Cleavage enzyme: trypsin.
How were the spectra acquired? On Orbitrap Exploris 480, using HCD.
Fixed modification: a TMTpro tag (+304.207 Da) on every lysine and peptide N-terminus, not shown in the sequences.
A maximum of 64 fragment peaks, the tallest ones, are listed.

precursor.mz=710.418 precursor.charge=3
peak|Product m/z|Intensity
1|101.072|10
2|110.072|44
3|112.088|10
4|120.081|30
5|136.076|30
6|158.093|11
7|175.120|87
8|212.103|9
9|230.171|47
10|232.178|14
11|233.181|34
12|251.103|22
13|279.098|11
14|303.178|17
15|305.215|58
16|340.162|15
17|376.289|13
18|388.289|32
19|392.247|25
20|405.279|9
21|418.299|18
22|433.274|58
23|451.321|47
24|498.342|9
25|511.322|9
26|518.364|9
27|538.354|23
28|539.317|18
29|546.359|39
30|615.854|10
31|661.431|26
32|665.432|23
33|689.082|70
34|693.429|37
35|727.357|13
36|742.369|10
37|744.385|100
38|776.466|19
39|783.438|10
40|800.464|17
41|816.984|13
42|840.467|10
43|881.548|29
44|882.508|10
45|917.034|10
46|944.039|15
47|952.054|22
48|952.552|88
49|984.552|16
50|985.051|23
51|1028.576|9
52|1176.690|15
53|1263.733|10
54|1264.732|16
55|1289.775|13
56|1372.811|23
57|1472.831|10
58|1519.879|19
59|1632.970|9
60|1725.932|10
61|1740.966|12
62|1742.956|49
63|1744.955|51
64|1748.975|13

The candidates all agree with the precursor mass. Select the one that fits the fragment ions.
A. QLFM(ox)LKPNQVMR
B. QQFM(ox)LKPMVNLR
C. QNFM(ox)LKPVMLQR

Answer: A

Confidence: near certain, 99%
Peak assignments:
ion	m/z
y6	744.385
y1	175.120
precursor-CH4SO^3+	689.082
b1	433.274
whole tag	305.215
b2	546.359
b3	693.429
imm(F)	120.081
y9-CH4SO	1372.811
a3	665.432
y10-CH4SO	1519.879
b4-CH4SO	776.466
internal PNQ	340.162
y7	1176.690
y8	1289.775
y6-NH3	727.357
y1-NH3	158.093
imm(R-NH3)	112.088
imm(Q)	101.072
b4	840.467
y11-CH4SO	1632.970
a1	405.279
a2	518.364